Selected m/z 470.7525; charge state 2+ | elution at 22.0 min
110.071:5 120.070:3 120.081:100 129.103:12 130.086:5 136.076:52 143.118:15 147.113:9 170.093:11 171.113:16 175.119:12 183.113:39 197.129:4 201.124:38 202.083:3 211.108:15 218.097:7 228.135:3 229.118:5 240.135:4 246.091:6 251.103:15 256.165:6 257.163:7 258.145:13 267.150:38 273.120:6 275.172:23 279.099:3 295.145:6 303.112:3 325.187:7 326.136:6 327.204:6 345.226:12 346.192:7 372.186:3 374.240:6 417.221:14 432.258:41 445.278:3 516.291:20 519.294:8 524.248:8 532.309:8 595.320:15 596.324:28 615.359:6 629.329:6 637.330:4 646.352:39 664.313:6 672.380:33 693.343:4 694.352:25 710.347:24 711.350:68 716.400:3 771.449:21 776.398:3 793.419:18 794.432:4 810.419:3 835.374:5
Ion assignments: F immonium (120.081); y1-H2O+ (129.103); y1-NH3+ (130.086); y1+ (147.113); y2-H2O+ (257.163); y2-NH3+ (258.145); a2+ (267.150); int NSA (273.120); y2+ (275.172); b2+ (295.145); int NSAV (372.186); y3+ (374.240); y4+ (445.278); y5+ (532.309); y6-NH3+ (629.329); y6+ (646.352); y7-NH3+ (776.398); y7+ (793.419)
Best match: FFNSAVQK, 90%
Molecular formula: C44H65N11O12; Calculated monoisotopic mass: 939.4814 Da; Precursor mass error: +9.6 ppm; Intensity explained: 32%; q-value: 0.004; Organism: Mus musculus; Termini: one end was not made by the enzyme; Order not shown by the fragments: none

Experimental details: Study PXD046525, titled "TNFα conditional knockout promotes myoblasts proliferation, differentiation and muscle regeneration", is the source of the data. Source species: Mus musculus. Recorded for this sample: material: primary myoblasts; genotype: floxed control (Tnf flox); time: 2 days differentiation; extract: cytoplasmic protein fraction. Protein digestion was performed with trypsin. Note that the data were acquired on Orbitrap Exploris 480 with HCD fragmentation.